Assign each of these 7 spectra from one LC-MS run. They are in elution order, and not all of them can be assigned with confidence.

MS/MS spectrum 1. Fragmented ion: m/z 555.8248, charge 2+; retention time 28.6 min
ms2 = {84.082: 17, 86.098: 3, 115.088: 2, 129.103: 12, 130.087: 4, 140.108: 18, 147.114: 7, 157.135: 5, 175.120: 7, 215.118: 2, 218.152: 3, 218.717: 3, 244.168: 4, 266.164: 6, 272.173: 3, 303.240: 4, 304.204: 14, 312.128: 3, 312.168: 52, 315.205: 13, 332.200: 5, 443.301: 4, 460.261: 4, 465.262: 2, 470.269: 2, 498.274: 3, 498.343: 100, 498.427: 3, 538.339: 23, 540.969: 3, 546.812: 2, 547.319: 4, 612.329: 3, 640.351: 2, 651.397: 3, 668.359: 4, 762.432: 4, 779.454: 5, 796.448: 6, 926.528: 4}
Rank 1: K(prop)FQAHKPAK (prob. 90%)
Intensity explained: 33%
Cleavages seen: 7 of 8
Peak labels:
147.114  y1+
218.152  y2+
315.205  y3+
443.301  y4+
651.397  y6+
779.454  y7+
926.528  y8+
332.200  b2+
460.261  b3+
668.359  b5+
796.448  b6+
129.103  y1-H2O+
130.087  y1-NH3+
762.432  y7-NH3+
157.135  a1+
304.204  a2+
547.319  parent-NH3++
465.262  int(QAHK)
84.082  Imm-K-NH3

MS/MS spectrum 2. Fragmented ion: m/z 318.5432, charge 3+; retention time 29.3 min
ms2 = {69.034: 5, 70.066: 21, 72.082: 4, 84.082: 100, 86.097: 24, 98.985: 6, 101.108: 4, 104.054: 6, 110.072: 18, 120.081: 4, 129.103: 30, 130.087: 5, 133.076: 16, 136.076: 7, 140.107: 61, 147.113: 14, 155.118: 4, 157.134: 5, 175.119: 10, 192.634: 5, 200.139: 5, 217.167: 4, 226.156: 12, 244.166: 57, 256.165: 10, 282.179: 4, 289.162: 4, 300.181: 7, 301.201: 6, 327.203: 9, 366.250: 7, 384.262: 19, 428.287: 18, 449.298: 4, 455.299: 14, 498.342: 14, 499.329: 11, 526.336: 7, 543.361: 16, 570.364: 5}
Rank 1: KAK(prop)AAK(prop)PK (prob. 55%); else K(prop)AKAAK(prop)PK (prob. 35%)
Peak labels for the leading candidate:
147.113  y1+
244.166  y2+
428.287  y3+
499.329  y4+
570.364  y5+
200.139  b2+
384.262  b3+
192.634  b3++
455.299  b4+
526.336  b5+
129.103  y1-H2O+
130.087  y1-NH3+
226.156  y2-H2O+
366.250  b3-H2O+
101.108  a1+
498.342  a5+
327.203  int(AK(prop)A)
70.066  Imm-P
84.082  Imm-K-NH3

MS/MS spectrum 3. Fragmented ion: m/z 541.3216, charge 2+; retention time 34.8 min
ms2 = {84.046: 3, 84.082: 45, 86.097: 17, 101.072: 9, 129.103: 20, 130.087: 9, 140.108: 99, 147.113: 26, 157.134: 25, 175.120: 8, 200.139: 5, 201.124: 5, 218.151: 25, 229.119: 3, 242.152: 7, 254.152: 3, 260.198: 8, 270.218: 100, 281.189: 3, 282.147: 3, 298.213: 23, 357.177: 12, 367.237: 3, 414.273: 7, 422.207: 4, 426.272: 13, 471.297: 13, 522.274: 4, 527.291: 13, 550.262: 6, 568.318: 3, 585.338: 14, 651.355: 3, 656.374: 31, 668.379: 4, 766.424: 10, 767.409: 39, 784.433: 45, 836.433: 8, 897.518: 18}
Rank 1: K(prop)LQANGPVAK (prob. 85%)
Intensity explained: 73%
Cleavages seen: 8 of 9
Peak labels:
147.113  y1+
218.151  y2+
414.273  y4+
471.297  y5+
585.338  y6+
656.374  y7+
784.433  y8+
897.518  y9+
298.213  b2+
426.272  b3+
668.379  b6+
129.103  y1-H2O+
130.087  y1-NH3+
200.139  y2-H2O+
201.124  y2-NH3+
767.409  y8-NH3+
281.189  b2-NH3+
157.134  a1+
270.218  a2+
242.152  int(LQ)
254.152  int(GPV)
84.046  Imm-Q-NH3
84.082  Imm-K-NH3
86.097  Imm-L/I
101.072  Imm-Q

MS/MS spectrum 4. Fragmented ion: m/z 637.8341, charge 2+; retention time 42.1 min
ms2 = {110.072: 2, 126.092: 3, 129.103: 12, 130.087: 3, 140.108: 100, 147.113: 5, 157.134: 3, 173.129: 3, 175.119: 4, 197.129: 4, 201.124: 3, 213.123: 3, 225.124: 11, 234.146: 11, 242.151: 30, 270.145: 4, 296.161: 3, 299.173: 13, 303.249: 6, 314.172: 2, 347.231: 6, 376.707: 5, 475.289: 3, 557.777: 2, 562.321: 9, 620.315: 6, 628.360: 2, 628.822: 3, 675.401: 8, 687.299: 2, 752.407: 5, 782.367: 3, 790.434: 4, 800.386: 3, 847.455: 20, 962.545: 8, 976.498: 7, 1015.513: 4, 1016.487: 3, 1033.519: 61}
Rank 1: GK(prop)GEGDLSQLSK (prob. 90%)
Intensity explained: 57%
Cleavages seen: 10 of 11
Peak labels:
147.113  y1+
234.146  y2+
347.231  y3+
475.289  y4+
562.321  y5+
675.401  y6+
790.434  y7+
847.455  y8+
976.498  y9+
1033.519  y10+
242.151  b2+
299.173  b3+
800.386  b8+
129.103  y1-H2O+
130.087  y1-NH3+
1015.513  y10-H2O+
1016.487  y10-NH3+
225.124  b2-NH3+
782.367  b8-H2O+
173.129  int(LS-CO)
201.124  int(LS)

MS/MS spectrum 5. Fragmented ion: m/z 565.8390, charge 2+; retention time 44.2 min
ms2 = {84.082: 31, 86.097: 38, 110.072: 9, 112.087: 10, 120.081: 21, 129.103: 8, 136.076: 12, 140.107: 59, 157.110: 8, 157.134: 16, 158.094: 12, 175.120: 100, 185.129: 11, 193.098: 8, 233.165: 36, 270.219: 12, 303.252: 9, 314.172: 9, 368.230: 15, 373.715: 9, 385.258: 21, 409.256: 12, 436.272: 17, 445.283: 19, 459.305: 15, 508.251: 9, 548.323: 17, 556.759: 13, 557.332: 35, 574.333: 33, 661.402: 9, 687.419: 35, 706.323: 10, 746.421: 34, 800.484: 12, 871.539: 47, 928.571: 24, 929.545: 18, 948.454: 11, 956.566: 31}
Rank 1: K(prop)ERLYPLR (prob. 55%); else (prop)-KERLYPLR (prob. 35%)
Peak labels for the leading candidate:
175.120  y1+
385.258  y3+
548.323  y4+
661.402  y5+
409.256  y6++
314.172  b2+
746.421  b5+
373.715  b5++
956.566  b7+
157.110  y1-H2O+
158.094  y1-NH3+
368.230  y3-NH3+
800.484  y6-NH3+
157.134  a1+
928.571  a7+
557.332  parent-NH3++
86.097  Imm-L/I
112.087  Imm-R-NH3
136.076  Imm-Y

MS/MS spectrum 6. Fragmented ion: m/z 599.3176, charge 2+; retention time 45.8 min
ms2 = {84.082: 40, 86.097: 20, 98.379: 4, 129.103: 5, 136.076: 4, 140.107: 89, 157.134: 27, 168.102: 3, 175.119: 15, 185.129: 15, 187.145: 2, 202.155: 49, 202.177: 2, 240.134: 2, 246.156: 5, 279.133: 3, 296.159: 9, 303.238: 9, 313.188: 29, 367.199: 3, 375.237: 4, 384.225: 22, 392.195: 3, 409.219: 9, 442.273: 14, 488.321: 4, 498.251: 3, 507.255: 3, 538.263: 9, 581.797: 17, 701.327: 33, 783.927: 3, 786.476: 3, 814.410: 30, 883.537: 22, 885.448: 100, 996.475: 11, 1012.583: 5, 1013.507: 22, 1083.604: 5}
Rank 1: (prop)-KQALYEYAR (prob. 55%); else K(prop)QALYEYAR (prob. 35%)
Peak labels for the leading candidate:
175.119  y1+
246.156  y2+
409.219  y3+
538.263  y4+
701.327  y5+
814.410  y6+
885.448  y7+
1013.507  y8+
507.255  y8++
185.129  b1+
313.188  b2+
384.225  b3+
392.195  y3-NH3+
996.475  y8-NH3+
498.251  y8-H2O++
296.159  b2-NH3+
367.199  b3-NH3+
157.134  a1+
84.082  Imm-K-NH3
86.097  Imm-L/I
136.076  Imm-Y

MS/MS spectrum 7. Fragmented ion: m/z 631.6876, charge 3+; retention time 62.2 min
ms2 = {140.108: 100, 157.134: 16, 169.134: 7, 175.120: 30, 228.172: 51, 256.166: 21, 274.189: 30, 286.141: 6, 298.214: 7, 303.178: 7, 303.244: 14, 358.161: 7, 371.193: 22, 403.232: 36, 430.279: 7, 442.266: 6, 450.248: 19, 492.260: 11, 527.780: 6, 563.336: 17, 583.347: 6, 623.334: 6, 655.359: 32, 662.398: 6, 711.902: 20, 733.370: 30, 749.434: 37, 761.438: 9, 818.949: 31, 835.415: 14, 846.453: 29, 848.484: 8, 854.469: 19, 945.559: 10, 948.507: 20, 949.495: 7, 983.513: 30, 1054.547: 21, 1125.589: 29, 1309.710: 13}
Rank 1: IGK(prop)MHPDIPVSVIFGAR (prob. 85%)
Intensity explained: 22%
Cleavages seen: 10 of 16
Peak labels:
175.120  y1+
303.178  y3+
450.248  y4+
563.336  y5+
662.398  y6+
749.434  y7+
848.484  y8+
945.559  y9+
623.334  b5+
835.415  b7+
948.507  b8+

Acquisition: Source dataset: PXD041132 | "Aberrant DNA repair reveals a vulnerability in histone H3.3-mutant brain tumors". Sampled organism(s): Homo sapiens. Sample details: strain: U2OS; material: cells (histone gel bands from total extract). Digestion: trypsin. For these measurements the instrument was Q Exactive HF and fragmentation was done by HCD.